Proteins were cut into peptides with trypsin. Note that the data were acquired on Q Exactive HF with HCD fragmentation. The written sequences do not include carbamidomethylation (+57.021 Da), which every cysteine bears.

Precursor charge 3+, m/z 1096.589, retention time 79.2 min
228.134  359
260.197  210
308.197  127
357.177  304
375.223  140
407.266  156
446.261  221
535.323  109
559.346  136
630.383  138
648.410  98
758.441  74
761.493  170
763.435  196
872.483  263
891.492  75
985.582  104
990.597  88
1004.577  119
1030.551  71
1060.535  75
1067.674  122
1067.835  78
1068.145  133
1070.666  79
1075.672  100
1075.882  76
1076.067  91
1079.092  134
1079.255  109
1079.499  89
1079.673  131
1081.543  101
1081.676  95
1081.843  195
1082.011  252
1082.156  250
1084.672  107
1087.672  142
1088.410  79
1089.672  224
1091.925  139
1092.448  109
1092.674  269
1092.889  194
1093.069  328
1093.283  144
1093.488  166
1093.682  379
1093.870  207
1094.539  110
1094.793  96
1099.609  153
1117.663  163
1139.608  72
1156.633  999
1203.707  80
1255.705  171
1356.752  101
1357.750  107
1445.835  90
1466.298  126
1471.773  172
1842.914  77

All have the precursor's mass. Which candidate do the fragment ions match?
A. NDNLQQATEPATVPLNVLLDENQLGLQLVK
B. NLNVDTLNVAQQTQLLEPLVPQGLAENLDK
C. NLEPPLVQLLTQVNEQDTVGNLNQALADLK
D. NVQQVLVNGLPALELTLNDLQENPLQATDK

Answer: C
In terms of matched b and y ions, the counts are 0 for A, 2 for B, 21 for C and 0 for D.

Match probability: 0.99
Peak annotations:
* 260.197 = y2
* 375.223 = y3
* 446.261 = y4
* 559.346 = y5
* 630.383 = y6
* 758.441 = y7
* 872.483 = y8
* 1099.609 = y10
* 1156.633 = y11
* 1255.705 = y12
* 1356.752 = y13
* 1471.773 = y14
* 1842.914 = y17
* 1466.298 = y27 2+
* 228.134 = b2
* 357.177 = b3
* 763.435 = b7
* 891.492 = b8
* 1004.577 = b9
* 1117.663 = b10
* 1445.835 = b13
* 1139.608 = y11-NH3
* 1089.672 = a10
* 308.197 = int(PPL)
* 407.266 = int(PPLV)
* 535.323 = int(PPLVQ)
* 648.410 = int(PPLVQL)
* 1357.750 = y13 iso1